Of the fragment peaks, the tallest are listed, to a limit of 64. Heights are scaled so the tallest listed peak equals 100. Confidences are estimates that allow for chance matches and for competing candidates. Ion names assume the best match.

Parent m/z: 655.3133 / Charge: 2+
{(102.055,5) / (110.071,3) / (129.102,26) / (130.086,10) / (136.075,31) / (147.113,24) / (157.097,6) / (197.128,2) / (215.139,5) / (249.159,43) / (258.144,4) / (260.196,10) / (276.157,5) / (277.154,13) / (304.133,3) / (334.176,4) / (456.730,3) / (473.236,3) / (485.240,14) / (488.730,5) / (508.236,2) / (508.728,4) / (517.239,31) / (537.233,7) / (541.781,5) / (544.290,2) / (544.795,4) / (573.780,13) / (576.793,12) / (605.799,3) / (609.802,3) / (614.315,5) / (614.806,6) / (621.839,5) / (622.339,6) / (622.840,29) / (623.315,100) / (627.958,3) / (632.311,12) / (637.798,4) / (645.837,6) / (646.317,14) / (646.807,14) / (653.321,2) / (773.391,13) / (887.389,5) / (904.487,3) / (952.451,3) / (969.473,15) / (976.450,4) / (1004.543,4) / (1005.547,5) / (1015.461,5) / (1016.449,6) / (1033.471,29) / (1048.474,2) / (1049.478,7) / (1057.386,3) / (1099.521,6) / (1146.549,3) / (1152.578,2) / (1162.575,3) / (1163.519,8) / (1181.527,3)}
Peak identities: immonium E at 102.055, y1-H2O at 129.102, y1-NH3 at 130.086, immonium Y at 136.075, y1 at 147.113, a2 at 249.159, y2-H2O at 258.144, y2 at 276.157, b2 at 277.154, b3 at 334.176, y8-CH4SO(2+) at 456.730, y4-CH4SO at 473.236, y9-CH4SO(2+) at 485.240, y8(2+) at 488.730, y9-H2O(2+) at 508.236, y9(2+) at 517.239, y4 at 537.233, y10-CH4SO(2+) at 541.781, y10(2+) at 573.780, precursor-CH4SO(2+) at 623.315, b7 at 773.391, y9-CH4SO at 969.473, y8 at 976.450, y9-H2O at 1015.461, y9 at 1033.471, b10-CH4SO at 1099.521, y10 at 1146.549, b10 at 1163.519
Best candidate: YLGPARDNM(+15.99)EK (confidence 99%)
Mods: oxidation on M9
Elemental formula: C55H88N16O19S
Monoisotopic mass: 1308.6132 Da
Bond coverage: 6 of 10
Measured neutral mass: 1308.612 Da
Residues the ladder does not order: P4-D7, N8-M9

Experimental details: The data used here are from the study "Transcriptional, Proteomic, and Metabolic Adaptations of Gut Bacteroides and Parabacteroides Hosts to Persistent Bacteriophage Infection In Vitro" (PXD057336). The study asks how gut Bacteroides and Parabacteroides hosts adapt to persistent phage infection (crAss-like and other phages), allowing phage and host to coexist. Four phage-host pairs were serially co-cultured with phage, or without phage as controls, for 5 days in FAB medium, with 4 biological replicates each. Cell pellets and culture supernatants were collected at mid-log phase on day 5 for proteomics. Proteins were subjected to digestion with trypsin. Peptides were fragmented with HCD and the spectra were recorded on Orbitrap Exploris 480.